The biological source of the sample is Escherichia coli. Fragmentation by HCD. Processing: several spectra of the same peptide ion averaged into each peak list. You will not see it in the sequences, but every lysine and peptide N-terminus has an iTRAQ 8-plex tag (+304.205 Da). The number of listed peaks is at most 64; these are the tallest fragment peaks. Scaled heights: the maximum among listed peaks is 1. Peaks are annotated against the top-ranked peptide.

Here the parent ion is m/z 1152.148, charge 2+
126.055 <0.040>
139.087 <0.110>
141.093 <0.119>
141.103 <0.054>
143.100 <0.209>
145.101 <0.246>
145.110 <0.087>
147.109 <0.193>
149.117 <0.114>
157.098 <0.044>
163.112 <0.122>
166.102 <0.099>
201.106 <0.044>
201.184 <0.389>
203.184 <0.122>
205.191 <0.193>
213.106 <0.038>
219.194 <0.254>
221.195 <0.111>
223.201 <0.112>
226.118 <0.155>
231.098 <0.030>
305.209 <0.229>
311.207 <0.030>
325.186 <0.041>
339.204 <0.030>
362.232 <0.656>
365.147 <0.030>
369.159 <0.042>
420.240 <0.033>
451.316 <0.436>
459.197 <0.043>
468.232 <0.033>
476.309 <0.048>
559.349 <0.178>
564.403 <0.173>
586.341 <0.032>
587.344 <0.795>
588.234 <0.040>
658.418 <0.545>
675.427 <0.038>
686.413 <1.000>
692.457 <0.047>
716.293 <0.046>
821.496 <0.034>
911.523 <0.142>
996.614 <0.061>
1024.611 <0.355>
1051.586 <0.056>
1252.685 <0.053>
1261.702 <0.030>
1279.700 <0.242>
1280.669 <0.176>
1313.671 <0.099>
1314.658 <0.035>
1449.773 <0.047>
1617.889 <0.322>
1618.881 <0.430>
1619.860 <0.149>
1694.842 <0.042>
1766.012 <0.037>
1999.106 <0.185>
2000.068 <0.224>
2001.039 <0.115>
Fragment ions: y(1) at 451.32; y(2) at 564.40; y(3) at 692.46; y(4) at 821.50; y(6) at 1051.59; y(8) at 1279.70; y(10) at 1449.77; y(12) at 1617.89; b(1) at 362.23; b(3) at 587.34; b(4) at 686.41; b(7) at 911.52; b(8) at 1024.61; b(10) at 1252.69; y(3)-17 at 675.43; y(8)-18 at 1261.70; a(3) at 559.35; a(4) at 658.42; a(8) at 996.61; int(PQ) at 226.12; int(TE) at 231.10; int(PQV) at 325.19; int(PAGL) at 339.20; int(PMTEE) at 588.23; int(PMTEEQ) at 716.29; intact tag at 305.21; y(12) isotope at 1618.88; y(12) 2nd isotope at 1619.86
Leading candidate: GPQVPAGLPMTEEQLK, very high, 99%
Chemical formula: C88[13C]14H171N25[15N]2O30S; Calculated mass: 2302.2816 Da; Share of listed intensity explained: 62%; Bond coverage: 11 of 15; Order not shown by the fragments: P2-Q3, P5-A6, P9-M10, T11-E12